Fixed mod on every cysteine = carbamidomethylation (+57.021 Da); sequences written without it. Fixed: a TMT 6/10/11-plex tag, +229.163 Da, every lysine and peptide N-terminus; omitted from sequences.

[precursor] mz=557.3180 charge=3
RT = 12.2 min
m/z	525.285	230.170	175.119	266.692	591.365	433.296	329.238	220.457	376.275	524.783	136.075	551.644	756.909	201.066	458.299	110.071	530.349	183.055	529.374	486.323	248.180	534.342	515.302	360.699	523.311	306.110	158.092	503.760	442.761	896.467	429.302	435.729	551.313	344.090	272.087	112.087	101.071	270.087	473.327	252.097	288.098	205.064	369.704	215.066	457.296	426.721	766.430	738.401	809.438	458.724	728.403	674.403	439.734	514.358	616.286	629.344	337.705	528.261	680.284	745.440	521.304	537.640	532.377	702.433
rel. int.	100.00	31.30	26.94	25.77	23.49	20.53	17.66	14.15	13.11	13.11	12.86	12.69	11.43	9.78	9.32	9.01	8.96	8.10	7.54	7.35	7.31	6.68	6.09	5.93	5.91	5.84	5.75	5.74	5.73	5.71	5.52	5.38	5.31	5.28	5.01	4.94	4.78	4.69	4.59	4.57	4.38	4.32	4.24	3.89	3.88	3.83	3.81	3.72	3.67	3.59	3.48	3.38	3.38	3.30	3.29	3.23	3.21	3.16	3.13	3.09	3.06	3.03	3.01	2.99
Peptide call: NVGEGLHSDKR, probability 90%
Calculated mass: 1668.9313 Da
Matched intensity: 24%
Cleavages seen: 3 of 10
Species: Oceanidesulfovibrio marinus
Order not shown by the fragments: N1-E4, G5-D9
Peak identities: {"175.119": "y_1 +R", "532.377": "y_2 +K", "266.692": "y_2++", "521.304": "y_7++", "629.344": "b_4", "158.092": "y_1-NH3", "503.760": "b_8-NH3++", "551.313": "precursor-H2O+++", "551.644": "precursor-NH3+++", "110.071": "imm. H", "112.087": "imm. R-NH3", "230.170": "tag ion"}

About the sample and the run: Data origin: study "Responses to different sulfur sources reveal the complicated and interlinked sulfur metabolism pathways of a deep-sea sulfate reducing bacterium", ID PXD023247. Sample species: Oceanidesulfovibrio marinus. Recorded for this sample: run type: fraction series; strain: CS1; material: cells. Cleavage enzyme: trypsin. Tandem mass spectra were obtained on Q Exactive Plus by means of HCD fragmentation.